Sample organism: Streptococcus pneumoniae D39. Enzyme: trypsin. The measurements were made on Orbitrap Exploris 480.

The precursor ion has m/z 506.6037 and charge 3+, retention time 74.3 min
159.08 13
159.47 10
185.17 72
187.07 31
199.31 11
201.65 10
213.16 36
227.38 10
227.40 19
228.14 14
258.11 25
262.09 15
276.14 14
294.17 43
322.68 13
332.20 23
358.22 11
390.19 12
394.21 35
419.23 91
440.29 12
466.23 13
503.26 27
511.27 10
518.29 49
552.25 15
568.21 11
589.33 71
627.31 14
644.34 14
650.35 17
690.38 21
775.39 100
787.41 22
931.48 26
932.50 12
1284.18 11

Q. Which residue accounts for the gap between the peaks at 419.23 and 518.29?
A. The distance between the peaks is 99.06, which fits the residue mass of valine (V), 99.07.

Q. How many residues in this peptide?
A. The peptide is 15 residues long.

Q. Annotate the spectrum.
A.
ion	m/z
GE-CO internal	159.08
a2	185.17
GE internal	187.07
b2	213.16
LN internal	228.14
GEA internal	258.11
NM[Oxidation] internal	262.09
y3	332.20
y4	419.23
b4	440.29
y5	518.29
y6	589.33
b6-NH3	627.31
b6	644.34
y8	775.39
y10	931.48

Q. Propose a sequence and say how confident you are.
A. IVLNM[Oxidation]GVGEAVSNAK
Confidence: near certain

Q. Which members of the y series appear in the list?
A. y3, y4, y5, y6, y8 and y10.

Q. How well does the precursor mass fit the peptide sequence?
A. By calculation the m/z is 506.6046, which means an error of -1.7 ppm.

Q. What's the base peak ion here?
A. The peak at m/z 775.39 is y8: the last 8 residues (GEAVSNAK), charge 1+.